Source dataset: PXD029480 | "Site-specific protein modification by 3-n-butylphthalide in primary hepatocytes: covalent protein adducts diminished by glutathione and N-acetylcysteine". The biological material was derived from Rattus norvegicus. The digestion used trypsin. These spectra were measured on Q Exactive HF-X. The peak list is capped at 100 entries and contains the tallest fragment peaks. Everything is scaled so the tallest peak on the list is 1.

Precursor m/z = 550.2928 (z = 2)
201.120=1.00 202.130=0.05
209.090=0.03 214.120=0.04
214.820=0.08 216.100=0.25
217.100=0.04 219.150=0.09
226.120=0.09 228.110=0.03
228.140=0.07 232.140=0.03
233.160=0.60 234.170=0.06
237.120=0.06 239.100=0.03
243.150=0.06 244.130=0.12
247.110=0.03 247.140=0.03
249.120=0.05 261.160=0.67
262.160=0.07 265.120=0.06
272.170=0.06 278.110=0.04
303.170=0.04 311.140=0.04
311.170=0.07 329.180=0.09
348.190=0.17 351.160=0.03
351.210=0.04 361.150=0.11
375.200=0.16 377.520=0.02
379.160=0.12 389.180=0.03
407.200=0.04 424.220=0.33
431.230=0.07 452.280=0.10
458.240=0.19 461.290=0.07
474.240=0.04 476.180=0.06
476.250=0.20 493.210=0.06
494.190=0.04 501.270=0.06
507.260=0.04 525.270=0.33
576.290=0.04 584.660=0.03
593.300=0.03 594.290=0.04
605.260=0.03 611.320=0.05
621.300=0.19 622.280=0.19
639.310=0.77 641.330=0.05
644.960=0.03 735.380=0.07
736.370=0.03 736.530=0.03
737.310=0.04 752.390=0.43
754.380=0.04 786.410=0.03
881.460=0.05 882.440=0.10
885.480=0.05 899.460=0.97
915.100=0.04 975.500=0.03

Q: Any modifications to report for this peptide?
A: No, nothing to report.

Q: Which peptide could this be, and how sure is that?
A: TVFINTYNK (prob. 99%)

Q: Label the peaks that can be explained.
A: 201.12 [b2], 244.13 [y2-NH3], 261.16 [y2], 265.12 [TY internal], 311.17 [INT-H2O internal], 329.18 [INT internal], 348.19 [b3], 361.15 [NTY-H2O internal], 375.20 [FIN internal], 379.16 [NTY internal], 407.20 [y3-NH3], 424.22 [y3], 476.25 [FINT internal], 507.26 [y4-H2O], 525.27 [y4], 621.30 [y5-H2O], 622.28 [y5-NH3], 639.31 [y5], 735.38 [y6-NH3], 752.39 [y6], 881.46 [y7-H2O], 882.44 [y7-NH3], 899.46 [y7]

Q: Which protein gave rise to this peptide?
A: Cytosolic 10-formyltetrahydrofolate dehydrogenase (Aldh1l1, P28037), residues 857 to 865; the same sequence is also encoded elsewhere (other genes: 2).

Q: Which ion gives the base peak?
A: Assignment for m/z 201.120: b2, i.e. the first 2 residues (TV), charge 1+.

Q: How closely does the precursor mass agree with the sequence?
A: The computed m/z is 550.2928; the error is therefore +0.1 ppm.